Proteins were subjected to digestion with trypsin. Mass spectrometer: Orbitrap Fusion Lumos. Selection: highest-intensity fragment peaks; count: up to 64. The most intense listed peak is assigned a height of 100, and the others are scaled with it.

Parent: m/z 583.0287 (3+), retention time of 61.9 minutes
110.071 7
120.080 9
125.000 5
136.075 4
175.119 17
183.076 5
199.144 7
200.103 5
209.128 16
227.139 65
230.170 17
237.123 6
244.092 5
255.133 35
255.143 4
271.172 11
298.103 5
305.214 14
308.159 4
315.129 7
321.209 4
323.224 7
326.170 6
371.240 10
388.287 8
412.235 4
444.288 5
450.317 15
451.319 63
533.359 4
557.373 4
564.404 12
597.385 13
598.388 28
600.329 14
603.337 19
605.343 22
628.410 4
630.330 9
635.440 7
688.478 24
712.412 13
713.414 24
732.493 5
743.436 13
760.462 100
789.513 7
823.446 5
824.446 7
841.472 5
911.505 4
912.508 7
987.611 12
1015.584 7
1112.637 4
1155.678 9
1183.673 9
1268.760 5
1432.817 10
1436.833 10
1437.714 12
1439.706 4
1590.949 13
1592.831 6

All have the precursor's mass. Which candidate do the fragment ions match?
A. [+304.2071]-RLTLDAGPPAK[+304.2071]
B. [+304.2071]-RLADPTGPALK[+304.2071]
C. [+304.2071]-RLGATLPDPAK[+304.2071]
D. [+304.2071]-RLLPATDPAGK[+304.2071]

[+304.2071]-RLADPTGPALK[+304.2071] (B). Per candidate, the matched b and y ions number 1 for A, 11 for B, 1 for C and 1 for D.

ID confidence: confident
Identified fragments:
305.214  tag ion
323.224  b3^2
451.319  y1
557.373  b2-NH3
564.404  y2
628.410  b3-NH3
635.440  y3
732.493  y4
743.436  b4-NH3
760.462  b4
789.513  y5
987.611  y7
1015.584  b7
1112.637  b8
1155.678  a9
1183.673  b9
1268.760  y10-H2O